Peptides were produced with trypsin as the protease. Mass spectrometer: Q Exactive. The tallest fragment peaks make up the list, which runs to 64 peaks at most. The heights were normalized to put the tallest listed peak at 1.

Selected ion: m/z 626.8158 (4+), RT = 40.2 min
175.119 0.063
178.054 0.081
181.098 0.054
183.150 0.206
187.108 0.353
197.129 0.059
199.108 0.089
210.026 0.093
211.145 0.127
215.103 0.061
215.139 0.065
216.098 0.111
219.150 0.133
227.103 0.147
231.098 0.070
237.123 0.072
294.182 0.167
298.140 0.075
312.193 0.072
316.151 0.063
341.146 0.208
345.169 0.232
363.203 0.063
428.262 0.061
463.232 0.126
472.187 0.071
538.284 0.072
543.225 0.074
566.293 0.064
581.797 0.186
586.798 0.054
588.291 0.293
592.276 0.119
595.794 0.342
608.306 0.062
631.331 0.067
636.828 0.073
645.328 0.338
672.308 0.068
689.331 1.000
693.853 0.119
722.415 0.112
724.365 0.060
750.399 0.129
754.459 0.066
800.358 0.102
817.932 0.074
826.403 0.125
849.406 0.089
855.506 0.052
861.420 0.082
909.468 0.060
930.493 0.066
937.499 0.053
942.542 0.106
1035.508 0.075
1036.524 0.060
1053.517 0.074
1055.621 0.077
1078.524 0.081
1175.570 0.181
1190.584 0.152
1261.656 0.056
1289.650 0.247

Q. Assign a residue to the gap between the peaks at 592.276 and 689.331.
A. A difference of 97.055 is observed; it matches proline (P), residue mass 97.053.

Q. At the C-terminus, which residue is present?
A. K, that is, lysine.

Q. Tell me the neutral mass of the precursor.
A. 2503.234 Da [(m/z − 1.00728) × 4].

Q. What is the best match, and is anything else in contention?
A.
1) DVTIHTLESGHVPITSQPENMAK | 0.99

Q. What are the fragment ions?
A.
689.331 y6
187.108 a2
595.794 b11^2
645.328 b12^2
1289.650 b12
345.169 y6^2
341.146 int(PEN)
183.150 int(PI-CO)
294.182 int(PIT-H2O)
1190.584 b11
227.103 int(PE)
750.399 b14^2
211.145 int(PI)
463.232 y4
592.276 y5
693.853 b13^2
216.098 int(SQ)
800.358 y7-NH3
199.108 int(PE-CO)
1078.524 b20^2
298.140 b3-H2O
1035.508 b10-H2O
543.225 int(PENMA)
1053.517 b10
312.193 int(PIT)
472.187 int(PENM)
672.308 y6-NH3
215.139 int(TI)
566.293 b5
316.151 b3
608.306 y11^2
215.103 b2
909.468 b8
197.129 int(VP)
1261.656 a12